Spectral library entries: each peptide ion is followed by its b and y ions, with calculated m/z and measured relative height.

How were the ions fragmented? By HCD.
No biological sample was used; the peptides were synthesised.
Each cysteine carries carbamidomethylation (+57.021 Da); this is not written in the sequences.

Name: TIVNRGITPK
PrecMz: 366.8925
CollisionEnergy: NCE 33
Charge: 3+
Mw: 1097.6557
masses: [147.113,215.139,244.166,321.190,345.213,393.235,428.250,442.769,499.311,515.319,641.373,671.420,754.457,785.463,884.531]
heights: [34.1,13.7,100.0,3.0,9.7,10.7,2.3,54.2,7.5,4.7,76.5,2.0,15.5,10.7,3.8]
annotation: ["y1+","b2+","y2+","b6++","y3+","y7++","b4+","y8++","y9++","y5+","b6+","y6+","b7+","y7+","y8+"]

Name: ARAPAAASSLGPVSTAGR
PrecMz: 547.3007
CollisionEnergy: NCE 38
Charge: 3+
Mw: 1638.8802
masses: [175.119,228.146,232.140,234.140,269.658,303.178,305.177,344.193,348.693,372.704,404.225,467.272,491.257,538.310,590.326,609.347,669.362,687.378,696.379,744.400,783.411,857.484,896.495,944.516,953.516]
heights: [18.5,2.1,3.7,2.3,10.7,6.3,26.9,20.7,4.1,2.7,16.1,10.5,74.9,47.6,27.8,29.3,5.3,78.9,9.0,100.0,39.4,9.4,7.9,2.8,18.5]
annotation: ["y1+","b2+","y2+","b5++","b6++","y3+","b7++","y7++","b8++","y8++","y4+","b5+","y5+","b6+","y6+","b7+","b15++","y7+","b8+","y8+","b9+","y9+","b10+","y10+","b11+"]

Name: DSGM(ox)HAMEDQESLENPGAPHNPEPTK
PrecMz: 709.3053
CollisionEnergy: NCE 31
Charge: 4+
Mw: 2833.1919
masses: [147.113,203.066,248.160,260.088,345.213,373.633,382.196,407.123,411.709,438.155,460.235,495.668,495.754,524.265,544.182,559.698,571.309,572.791,615.219,624.219,629.812,667.735,685.352,694.334,746.260,750.876,794.392,822.410,858.913,875.302,919.463,990.329,990.500,1047.522,1118.388,1144.575,1247.430,1258.617,1387.660]
heights: [8.3,8.7,3.9,1.7,33.3,1.6,2.3,1.5,3.4,6.6,18.9,16.7,3.3,8.1,5.8,11.8,23.7,100.0,20.3,11.1,26.8,3.4,20.6,24.1,21.3,12.9,24.2,2.8,9.0,23.8,47.2,18.2,4.0,7.5,10.7,26.1,3.1,3.7,2.0]
annotation: ["y1+","b2+","y2+","b3+","y3+","b7++","y11+++","b4+","y7++","b8++","y8++","b9++","y9++","y10++","b5+","b10++","y5+","y11++","b6+","b11++","y12++","b12++","y6+","y13++","b7+","y14++","y15++","y7+","y16++","b8+","y8+","b9+","y9+","y10+","b10+","y11+","b11+","y12+","y13+"]

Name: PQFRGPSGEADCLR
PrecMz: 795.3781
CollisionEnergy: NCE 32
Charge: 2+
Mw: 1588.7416
masses: [175.119,226.119,288.203,373.187,448.234,529.288,571.765,609.288,634.298,651.780,682.822,956.458,1004.447,1061.468,1142.522,1415.637]
heights: [26.6,20.0,2.4,4.6,100.0,18.6,3.3,3.3,21.7,11.0,9.5,19.8,13.6,39.0,79.5,3.9]
annotation: ["y1+","b2+","y2+","b3+","y3+","b4+","b11++","y11++","y5+","b12++","y12++","b9+","y9+","y10+","b11+","b13+"]

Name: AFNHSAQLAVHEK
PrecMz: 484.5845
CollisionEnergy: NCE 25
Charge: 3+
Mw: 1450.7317
masses: [147.113,207.111,219.113,256.645,276.155,292.164,314.646,348.706,378.675,413.214,435.217,470.215,470.735,491.769,512.283,557.247,560.299,583.320,588.799,617.320,628.284,653.320,690.855,696.404,756.342,824.462,869.426,940.464,982.532,1039.532]
heights: [5.4,2.2,14.1,5.0,8.8,14.7,4.1,13.3,35.0,31.2,21.1,1.7,9.9,4.5,54.3,5.1,14.0,100.0,7.4,48.0,20.6,4.4,17.2,57.3,63.2,4.9,14.7,6.4,5.1,2.7]
annotation: ["y1+","y3++","b2+","y4++","y2+","y5++","b6++","y6++","b7++","y3+","b8++","b4+","b9++","y9++","y4+","b5+","y10++","y5+","b11++","y11++","b6+","b12++","y12++","y6+","b7+","y7+","b8+","b9+","y9+","b10+"]

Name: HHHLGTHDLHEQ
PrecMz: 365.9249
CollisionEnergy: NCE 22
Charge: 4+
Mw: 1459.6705
masses: [138.066,147.076,206.596,207.093,263.138,263.635,274.137,275.125,276.119,291.648,312.479,312.811,321.148,342.172,350.174,350.505,389.678,395.860,396.191,410.702,412.184,413.178,438.874,440.201,441.878,468.215,468.712,524.757,525.254,526.262,593.287,593.784,641.289,662.313,683.337,778.348,1048.507,1049.501]
heights: [6.7,51.9,23.9,7.1,13.9,3.4,26.0,81.0,14.0,6.4,21.9,13.2,2.2,7.2,10.8,2.3,14.9,94.7,84.9,15.5,40.8,25.0,65.2,6.4,17.0,100.0,97.4,64.1,87.7,19.7,40.4,26.5,34.8,5.8,3.0,2.1,7.0,2.4]
annotation: ["b2++","y1+","b3++","y3++","b4++","y4++","b7+++","b2+","y2+","b5++","b8+++","y8+++","y5++","b6++","b9+++","y9+++","y6++","b10+++","y10+++","b7++","b3+","y3+","b11+++","y7++","y11+++","b8++","y8++","b9++","y9++","y4+","b10++","y10++","y5+","y11++","b6+","y6+","b9+","y9+"]

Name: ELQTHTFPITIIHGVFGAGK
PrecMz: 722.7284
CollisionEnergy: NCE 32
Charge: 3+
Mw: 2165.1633
masses: [147.113,204.134,240.134,243.134,275.171,332.193,371.193,386.709,429.211,443.251,472.240,477.738,479.261,499.793,550.317,578.330,584.803,606.859,609.299,635.351,655.385,710.347,728.919,766.417,772.410,779.443,794.928,844.462,847.972,857.415,885.494,898.496,946.507,962.526,998.578,1010.536,1067.552,1099.626,1168.600,1212.710,1281.684,1309.763,1394.768,1456.831]
heights: [15.1,26.9,3.1,6.8,10.3,16.6,5.2,71.4,4.9,19.8,4.4,15.4,29.3,5.5,11.6,13.4,11.6,2.0,10.4,93.9,25.5,17.5,6.9,4.7,100.0,3.7,8.2,3.4,8.4,37.1,37.0,3.4,2.8,2.3,14.7,1.6,9.9,19.6,12.1,4.2,10.1,14.3,9.4,4.1]
annotation: ["y1+","y2+","y5++","b2+","y3+","y4+","b3+","y8++","b7++","y9++","b4+","b8++","y5+","y10++","y11++","y6+","b10++","y12++","b5+","y7+","y13++","b6+","y14++","b13++","y8+","y15++","b14++","b15++","y16++","b7+","y9+","y17++","b17++","y18++","y10+","b19++","b9+","y11+","b10+","y12+","b11+","y13+","b12+","y14+"]

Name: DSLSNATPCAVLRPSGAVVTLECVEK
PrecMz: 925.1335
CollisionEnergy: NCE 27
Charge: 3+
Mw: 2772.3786
masses: [147.113,203.066,276.155,316.150,403.182,517.225,535.254,588.262,664.297,689.310,694.858,772.909,777.381,785.388,829.451,878.429,878.985,914.503,977.497,994.519,1043.045,1076.566,1093.569,1120.073,1129.088,1186.109,1204.624,1229.625,1388.709]
heights: [1.4,4.2,1.9,5.3,5.0,1.2,1.9,10.4,2.0,6.5,1.1,6.7,1.8,0.9,4.9,4.4,4.7,3.3,2.5,2.5,100.0,1.2,41.0,2.4,17.1,19.4,0.8,20.3,3.7]
annotation: ["y1+","b2+","y2+","b3+","b4+","b5+","y4+","b6+","y5+","b7+","y13++","y14++","y6+","b15++","y15++","y7+","y16++","y17++","y8+","y18++","y19++","y9+","y20++","b22++","y21++","y22++","y11+","y23++","y13+"]